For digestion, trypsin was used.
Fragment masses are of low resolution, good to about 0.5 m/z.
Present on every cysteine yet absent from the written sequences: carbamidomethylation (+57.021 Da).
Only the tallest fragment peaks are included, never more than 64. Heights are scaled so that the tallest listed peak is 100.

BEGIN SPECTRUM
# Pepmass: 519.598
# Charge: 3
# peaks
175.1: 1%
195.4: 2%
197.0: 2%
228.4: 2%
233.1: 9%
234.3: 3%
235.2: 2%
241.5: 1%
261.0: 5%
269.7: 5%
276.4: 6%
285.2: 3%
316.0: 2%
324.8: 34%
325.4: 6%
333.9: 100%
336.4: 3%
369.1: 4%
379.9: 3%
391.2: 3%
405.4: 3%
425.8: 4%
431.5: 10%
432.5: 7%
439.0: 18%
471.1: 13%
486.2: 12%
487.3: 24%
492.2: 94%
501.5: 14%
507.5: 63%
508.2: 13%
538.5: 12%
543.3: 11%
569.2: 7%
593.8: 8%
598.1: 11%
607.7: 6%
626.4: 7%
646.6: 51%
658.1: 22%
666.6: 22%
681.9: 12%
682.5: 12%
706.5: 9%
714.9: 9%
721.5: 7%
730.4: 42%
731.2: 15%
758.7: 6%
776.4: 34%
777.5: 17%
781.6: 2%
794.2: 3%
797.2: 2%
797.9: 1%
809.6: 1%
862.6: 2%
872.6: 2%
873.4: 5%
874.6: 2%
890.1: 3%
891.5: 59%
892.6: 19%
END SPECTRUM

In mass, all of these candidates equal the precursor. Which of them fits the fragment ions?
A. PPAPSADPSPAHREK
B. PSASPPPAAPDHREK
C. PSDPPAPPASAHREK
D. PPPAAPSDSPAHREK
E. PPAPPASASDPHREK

Answer: E

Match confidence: 0.99
Fragment annotation: 285.2 y4^2 | 333.9 y5^2 | 336.4 b8-H2O^2 | 379.9 b9-H2O^2 | 391.2 y6^2 | 431.5 y12^3 | 471.1 b14^3 | 487.3 y14^3 | 598.1 y11^2 | 646.6 y12^2 | 666.6 y5 | 681.9 y13^2 | 730.4 y14^2 | 776.4 b9 | 777.5 b9 isotope | 781.6 y6 | 873.4 b10-H2O | 874.6 b10-H2O isotope | 891.5 b10 | 892.6 b10 isotope